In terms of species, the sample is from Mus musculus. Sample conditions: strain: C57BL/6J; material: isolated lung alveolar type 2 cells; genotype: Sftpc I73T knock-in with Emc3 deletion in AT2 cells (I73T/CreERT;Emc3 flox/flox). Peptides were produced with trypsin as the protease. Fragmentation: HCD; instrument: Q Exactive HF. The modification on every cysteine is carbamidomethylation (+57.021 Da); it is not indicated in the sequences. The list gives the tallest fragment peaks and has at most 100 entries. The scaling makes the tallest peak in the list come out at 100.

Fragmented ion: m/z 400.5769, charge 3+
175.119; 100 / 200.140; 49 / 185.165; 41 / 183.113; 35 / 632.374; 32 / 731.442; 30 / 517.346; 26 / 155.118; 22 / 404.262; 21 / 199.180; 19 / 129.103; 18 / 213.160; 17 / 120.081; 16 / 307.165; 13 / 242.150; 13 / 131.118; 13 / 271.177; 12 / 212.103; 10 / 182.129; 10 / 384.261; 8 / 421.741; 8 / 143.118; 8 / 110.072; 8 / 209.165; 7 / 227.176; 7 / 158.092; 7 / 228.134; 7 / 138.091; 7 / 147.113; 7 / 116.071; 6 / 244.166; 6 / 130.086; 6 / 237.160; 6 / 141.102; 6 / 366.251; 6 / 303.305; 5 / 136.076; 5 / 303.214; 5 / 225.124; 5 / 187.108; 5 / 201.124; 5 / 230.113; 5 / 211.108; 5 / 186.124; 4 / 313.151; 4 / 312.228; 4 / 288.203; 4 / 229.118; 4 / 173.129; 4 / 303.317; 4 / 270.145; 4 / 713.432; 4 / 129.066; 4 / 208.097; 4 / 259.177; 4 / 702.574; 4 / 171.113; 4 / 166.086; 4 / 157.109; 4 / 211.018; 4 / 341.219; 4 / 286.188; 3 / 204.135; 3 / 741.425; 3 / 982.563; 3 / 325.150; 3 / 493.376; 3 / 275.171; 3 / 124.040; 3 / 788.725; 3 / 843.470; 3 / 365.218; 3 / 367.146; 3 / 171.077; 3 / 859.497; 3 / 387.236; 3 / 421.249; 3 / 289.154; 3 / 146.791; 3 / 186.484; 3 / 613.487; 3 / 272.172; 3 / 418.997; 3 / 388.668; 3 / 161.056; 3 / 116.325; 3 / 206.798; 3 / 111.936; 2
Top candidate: NLLQVDLTKR
P(correct): 99%
Modified residues: none; Elemental formula: C52H94N16O16; Matched intensity: 40%; Backbone bonds with an ion: 8 of 9; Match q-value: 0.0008; Precursor neutral mass: 1198.709 Da
Peak identities:
y1-H2O 157.109
y1-NH3 158.092
y1 175.119
a2 200.140
b2-NH3 211.108
b2 228.134
y4++ 259.177
y2-NH3 286.188
y2 303.214
b3 341.219
y3-NH3 387.236
y3 404.262
y7-H2O++ 421.249
y7-NH3++ 421.741
y4 517.346
y5 632.374
y6-H2O 713.432
y6 731.442
y7 859.497